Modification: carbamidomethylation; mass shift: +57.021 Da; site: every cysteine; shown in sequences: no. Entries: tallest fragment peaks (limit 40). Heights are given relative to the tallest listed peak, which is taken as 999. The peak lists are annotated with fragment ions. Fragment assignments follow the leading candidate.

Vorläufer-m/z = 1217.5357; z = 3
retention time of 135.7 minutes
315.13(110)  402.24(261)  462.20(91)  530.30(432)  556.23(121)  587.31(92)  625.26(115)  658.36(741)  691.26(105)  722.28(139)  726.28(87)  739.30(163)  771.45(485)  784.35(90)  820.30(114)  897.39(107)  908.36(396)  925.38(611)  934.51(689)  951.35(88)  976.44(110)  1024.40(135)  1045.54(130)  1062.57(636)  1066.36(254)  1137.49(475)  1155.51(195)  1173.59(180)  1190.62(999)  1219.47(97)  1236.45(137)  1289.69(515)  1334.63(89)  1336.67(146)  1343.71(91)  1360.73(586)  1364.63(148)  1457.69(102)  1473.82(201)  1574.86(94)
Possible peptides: no peptide assigned

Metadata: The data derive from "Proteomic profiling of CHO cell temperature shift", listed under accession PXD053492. The sample was sourced from Cricetulus griseus. Cells were lysed in RIPA buffer with sonication, then digested with trypsin by semi-automated SP3. Peptides were separated by nano C18 reversed-phase LC with a 150 min gradient and analysed by Orbitrap DDA (top 20 HCD) in positive mode. Conditions of this sample: strain: CHO-K1 (monoclonal antibody producing); material: cells; medium: SFM-II; treatment: temperature shift to 31 °C. The digest was prepared with trypsin. Spectra were acquired by HCD fragmentation; the instrument was Orbitrap Eclipse.